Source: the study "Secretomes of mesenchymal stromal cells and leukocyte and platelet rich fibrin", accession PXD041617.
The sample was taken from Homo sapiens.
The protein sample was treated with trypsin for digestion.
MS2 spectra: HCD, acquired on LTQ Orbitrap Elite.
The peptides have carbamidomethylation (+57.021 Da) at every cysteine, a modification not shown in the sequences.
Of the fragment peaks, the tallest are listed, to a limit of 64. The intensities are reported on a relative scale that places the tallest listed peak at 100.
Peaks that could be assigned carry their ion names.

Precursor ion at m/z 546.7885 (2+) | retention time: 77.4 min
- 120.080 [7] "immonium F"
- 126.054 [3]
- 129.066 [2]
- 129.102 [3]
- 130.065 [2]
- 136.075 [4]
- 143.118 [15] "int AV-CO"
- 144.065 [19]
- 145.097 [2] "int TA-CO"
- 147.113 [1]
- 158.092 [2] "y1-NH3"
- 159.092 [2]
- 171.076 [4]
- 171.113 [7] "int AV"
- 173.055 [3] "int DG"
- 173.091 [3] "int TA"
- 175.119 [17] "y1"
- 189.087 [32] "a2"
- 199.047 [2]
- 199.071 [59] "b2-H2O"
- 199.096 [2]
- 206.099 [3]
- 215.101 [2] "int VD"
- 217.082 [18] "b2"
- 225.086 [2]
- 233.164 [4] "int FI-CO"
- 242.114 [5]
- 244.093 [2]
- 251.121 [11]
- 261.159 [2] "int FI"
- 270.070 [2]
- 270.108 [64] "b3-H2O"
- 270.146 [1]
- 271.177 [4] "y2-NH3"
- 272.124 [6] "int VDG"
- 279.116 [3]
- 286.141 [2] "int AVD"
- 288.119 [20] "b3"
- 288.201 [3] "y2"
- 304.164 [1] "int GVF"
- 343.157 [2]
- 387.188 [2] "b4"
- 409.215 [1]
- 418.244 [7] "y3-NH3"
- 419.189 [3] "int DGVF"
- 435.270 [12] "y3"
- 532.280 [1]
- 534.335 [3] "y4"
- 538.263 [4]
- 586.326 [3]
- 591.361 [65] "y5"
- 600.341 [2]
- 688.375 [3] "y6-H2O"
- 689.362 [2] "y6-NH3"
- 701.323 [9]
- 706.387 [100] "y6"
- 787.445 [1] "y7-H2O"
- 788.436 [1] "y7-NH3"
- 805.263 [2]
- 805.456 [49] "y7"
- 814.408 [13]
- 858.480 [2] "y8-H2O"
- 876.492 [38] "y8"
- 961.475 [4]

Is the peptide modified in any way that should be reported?
No, nothing to report.

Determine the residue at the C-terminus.
That is arginine (R).

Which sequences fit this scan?
DTAVDGVFIR, probability 99%

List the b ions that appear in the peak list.
b2, b3 and b4.

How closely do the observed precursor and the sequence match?
Calculated m/z 546.7878 implies an error of +1.2 ppm.

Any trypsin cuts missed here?
There are none.